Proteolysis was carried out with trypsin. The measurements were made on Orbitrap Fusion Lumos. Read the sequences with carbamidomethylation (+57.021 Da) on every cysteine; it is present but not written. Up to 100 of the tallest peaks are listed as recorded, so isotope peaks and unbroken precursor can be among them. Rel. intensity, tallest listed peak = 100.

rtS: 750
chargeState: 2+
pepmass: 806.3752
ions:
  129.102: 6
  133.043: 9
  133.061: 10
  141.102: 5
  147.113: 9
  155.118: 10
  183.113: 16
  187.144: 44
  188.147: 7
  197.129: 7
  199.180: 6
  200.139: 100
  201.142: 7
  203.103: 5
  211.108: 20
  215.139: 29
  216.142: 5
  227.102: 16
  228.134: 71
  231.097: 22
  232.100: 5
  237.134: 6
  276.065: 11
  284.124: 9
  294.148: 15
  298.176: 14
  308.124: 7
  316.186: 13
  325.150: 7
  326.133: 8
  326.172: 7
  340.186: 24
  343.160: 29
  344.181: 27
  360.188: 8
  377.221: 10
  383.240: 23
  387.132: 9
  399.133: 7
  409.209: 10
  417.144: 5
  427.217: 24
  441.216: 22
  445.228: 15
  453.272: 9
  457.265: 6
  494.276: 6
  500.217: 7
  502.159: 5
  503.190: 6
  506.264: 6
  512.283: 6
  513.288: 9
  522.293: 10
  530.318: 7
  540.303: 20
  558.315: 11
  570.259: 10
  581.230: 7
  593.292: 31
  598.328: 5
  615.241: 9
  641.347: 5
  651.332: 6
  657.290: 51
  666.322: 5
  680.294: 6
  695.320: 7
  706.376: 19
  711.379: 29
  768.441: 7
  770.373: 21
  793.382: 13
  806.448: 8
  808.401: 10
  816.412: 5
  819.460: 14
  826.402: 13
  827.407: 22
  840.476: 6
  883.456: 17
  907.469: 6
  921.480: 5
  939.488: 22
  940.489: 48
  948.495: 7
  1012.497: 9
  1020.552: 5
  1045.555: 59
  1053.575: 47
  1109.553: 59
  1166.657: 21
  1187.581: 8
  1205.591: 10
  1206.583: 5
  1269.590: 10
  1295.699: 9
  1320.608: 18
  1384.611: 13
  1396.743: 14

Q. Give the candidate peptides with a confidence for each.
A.
#1 NLDCPELISEFM(ox)K (confident)

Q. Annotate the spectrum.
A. y1 147.113; y2 294.148; y3 441.216; y4 570.259; y5 657.290; y6 770.373; y7 883.456; y8 1012.497; y9 1109.553; y10 1269.590; y11 1384.611; b2 228.134; b3 343.160; b4 503.190; y1-H2O 129.102; y3-CH4SO 377.221; y4-CH4SO 506.264; y5-CH4SO 593.292; y6-CH4SO 706.376; y7-CH4SO 819.460; y9-CH4SO 1045.555; y10-CH4SO 1205.591; y11-CH4SO 1320.608; b2-NH3 211.108; b3-H2O 325.150; b3-NH3 326.133; a2 200.139; internal PEL 340.186; internal CPE 387.132; internal PELI 453.272; internal CPEL 500.217; internal DCPE 502.159; internal PELIS 540.303; Imm-C(cam) 133.043; a2 M+1 201.142

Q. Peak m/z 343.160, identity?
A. The identity of the m/z 343.160 peak is b3: the first 3 residues (NLD), charge 1+.